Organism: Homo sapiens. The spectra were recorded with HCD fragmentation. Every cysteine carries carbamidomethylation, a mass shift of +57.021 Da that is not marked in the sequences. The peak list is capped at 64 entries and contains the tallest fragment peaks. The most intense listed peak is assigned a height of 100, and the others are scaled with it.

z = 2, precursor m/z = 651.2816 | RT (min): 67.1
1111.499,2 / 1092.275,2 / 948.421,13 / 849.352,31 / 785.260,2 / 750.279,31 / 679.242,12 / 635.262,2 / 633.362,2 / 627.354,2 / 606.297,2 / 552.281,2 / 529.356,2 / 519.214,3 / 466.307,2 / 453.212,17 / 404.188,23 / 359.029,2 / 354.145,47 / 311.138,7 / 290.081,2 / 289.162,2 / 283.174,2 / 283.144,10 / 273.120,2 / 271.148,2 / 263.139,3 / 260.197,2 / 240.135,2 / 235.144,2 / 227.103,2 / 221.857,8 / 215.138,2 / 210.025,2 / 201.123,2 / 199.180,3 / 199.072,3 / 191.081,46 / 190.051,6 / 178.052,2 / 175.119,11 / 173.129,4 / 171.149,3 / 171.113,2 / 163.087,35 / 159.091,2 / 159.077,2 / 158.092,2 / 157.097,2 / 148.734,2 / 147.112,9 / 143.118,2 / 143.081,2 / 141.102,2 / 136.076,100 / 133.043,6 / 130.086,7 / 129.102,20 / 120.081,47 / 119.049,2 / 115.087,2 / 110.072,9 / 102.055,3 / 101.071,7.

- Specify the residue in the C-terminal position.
  Aspartate, D.

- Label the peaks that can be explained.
  imm. F at 120.081; imm. C(cam) at 133.043; imm. Y at 136.076; internal VA-CO at 143.118; a1 at 163.087; internal VA at 171.113; b1 at 191.081; internal YV-CO at 235.144; internal YV at 263.139; y2-NH3 at 273.120; b2 at 354.145; y3 at 404.188; b3 at 453.212; y4 at 519.214; b4 at 552.281; y5 at 679.242; y6 at 750.279; y7 at 849.352; y8 at 948.421

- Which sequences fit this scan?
  (carb)-FYVVACDNRD (high, 99%)

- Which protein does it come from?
  Eosinophil cationic protein (RNASE3, P12724), residues 133 to 142.

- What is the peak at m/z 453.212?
  The peak at m/z 453.212 is the ion b3, which here means the first 3 residues (FYV), charge 1+.